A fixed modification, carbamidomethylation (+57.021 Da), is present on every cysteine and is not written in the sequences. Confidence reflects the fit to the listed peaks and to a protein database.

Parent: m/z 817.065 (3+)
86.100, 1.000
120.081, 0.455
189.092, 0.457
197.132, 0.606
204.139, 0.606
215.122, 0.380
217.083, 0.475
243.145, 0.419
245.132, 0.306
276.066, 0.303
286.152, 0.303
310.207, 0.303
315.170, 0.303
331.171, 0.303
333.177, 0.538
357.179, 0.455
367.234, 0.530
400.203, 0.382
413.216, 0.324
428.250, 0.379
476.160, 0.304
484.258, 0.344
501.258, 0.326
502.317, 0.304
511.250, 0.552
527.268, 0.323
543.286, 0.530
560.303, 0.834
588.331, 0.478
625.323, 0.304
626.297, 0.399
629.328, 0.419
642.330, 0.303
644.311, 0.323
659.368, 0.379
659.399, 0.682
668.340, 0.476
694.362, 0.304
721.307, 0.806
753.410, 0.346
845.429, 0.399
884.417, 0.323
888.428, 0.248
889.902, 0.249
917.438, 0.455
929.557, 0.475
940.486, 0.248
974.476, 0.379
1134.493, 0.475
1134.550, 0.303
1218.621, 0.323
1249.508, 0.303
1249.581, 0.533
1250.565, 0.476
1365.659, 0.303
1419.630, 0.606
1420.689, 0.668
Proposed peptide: SELEDFPVLGIDCEWVNLEGK, probability 0.90
Mods: only the fixed ones
Elemental formula: C109H165N25O37S
Calculated monoisotopic mass: 2448.1519 Da
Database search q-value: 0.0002
Protein match: Exonuclease 3'-5' domain-containing protein 2 (EXD2, Q9NVH0)
Position in protein: 97-117
Protein's organism: Homo sapiens
Neutral mass: 2448.173 Da
Order not shown by the fragments: S1-E2, L3-F6, P7-V8, G10-C13, E14-W15, N17-L18, E19-K21
Annotation:
120.081,immonium F
215.122,y_4-NH3 2+
217.083,b_2
315.170,y_3-H2O
333.177,y_3
357.179,internal-NLE
367.234,internal-PVLG
428.250,y_4-H2O
476.160,internal-CEW
543.286,y_5-NH3
560.303,y_5
659.368,y_6
721.307,b_6
917.438,b_8
974.476,y_8
1419.630,y_12

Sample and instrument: Sample from Homo sapiens. Enzyme: trypsin. Spectra from TripleTOF 5600.